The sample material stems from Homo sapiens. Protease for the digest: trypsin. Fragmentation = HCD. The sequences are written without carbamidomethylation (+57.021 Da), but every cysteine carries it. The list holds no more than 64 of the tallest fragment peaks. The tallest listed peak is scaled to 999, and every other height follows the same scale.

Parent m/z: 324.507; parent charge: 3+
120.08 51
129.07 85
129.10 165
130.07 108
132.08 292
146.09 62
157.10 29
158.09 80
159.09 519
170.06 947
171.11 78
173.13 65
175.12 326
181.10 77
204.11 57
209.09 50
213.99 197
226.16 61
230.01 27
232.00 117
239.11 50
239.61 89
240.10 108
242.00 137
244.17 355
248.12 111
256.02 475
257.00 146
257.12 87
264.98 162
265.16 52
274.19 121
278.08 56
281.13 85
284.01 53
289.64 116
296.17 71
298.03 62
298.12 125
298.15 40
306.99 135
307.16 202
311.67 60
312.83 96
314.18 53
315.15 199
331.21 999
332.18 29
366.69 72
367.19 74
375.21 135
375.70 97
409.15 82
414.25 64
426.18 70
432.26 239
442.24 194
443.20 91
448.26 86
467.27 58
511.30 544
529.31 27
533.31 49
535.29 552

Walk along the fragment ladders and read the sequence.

Precursor: m/z 324.507; charge: 3+; neutral mass: 970.499 Da.

y ladder (C-terminus first), start = water + proton (19.018):
y1 175.12: +156.10 = R
y2 274.19: +99.07 = V
y3 331.21: +57.02 = G
y4 432.26: +101.05 = T
y5 529.31: +97.05 = P
Last y ion to whole peptide (MH+): 442.20 = a stretch that the mass alone does not identify

b series, N-terminal residue first, counted from a proton (1.007):
b2 315.15: +314.14 = perhaps Q + W (order unknown)
b3 443.20: +128.05 = Q

From these steps alone: <314.14>QPTGVR.

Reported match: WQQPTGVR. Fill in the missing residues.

314.14 = WQ (calculated 314.138)
The peptide's calculated mass is 970.498 Da.

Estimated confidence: 99%
Annotation: 158.09 = y1-NH3 | 159.09 = imm(W) | 175.12 = y1 | 265.16 = y5²⁺ | 274.19 = y2 | 298.12 = b2-NH3 | 314.18 = y3-NH3 | 315.15 = b2 | 331.21 = y3 | 414.25 = y4-H2O | 426.18 = b3-NH3 | 432.26 = y4 | 443.20 = b3 | 511.30 = y5-H2O | 529.31 = y5